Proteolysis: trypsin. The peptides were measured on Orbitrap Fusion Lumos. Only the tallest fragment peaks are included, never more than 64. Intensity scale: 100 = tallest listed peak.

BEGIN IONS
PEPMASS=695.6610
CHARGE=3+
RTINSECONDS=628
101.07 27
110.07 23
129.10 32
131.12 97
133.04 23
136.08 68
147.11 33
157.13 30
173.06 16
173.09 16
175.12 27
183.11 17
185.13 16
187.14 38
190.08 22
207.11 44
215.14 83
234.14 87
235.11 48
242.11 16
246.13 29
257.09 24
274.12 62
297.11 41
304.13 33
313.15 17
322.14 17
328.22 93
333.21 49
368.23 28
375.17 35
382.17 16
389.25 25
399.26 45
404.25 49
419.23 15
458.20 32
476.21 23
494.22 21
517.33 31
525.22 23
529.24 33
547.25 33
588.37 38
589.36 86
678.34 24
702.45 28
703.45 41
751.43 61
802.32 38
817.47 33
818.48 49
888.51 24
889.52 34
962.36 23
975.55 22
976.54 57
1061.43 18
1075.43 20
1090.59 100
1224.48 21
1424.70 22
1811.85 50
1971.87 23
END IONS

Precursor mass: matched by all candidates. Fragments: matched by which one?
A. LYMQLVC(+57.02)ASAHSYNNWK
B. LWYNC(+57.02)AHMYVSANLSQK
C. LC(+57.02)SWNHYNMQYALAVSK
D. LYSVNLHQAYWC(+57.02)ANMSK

Result: C, LC(+57.02)SWNHYNMQYALAVSK. The number of matched b and y ions is 2 for A, 2 for B, 12 for C and 3 for D.

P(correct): 0.99
Labelled peaks: 101.07 -> Imm-Q | 110.07 -> Imm-H | 129.10 -> y1-H2O | 133.04 -> Imm-C(cam) | 136.08 -> Imm-Y | 147.11 -> y1 | 234.14 -> y2 | 246.13 -> a2 | 274.12 -> b2 | 333.21 -> y3 | 404.25 -> y4 | 419.23 -> internal YALA | 517.33 -> y5 | 525.22 -> internal SWNH | 588.37 -> y6 | 751.43 -> y7 | 1075.43 -> b8 | 1424.70 -> y12 | 1811.85 -> y15 | 1971.87 -> y16
Probably mixed in: DGQNSADISITLR, 2+, precursor 695.35. Ions: 173.06 -> b2 | 175.12 -> y1 | 389.25 -> y3 | 589.36 -> y5 | 702.45 -> y6 | 817.47 -> y7 | 888.51 -> y8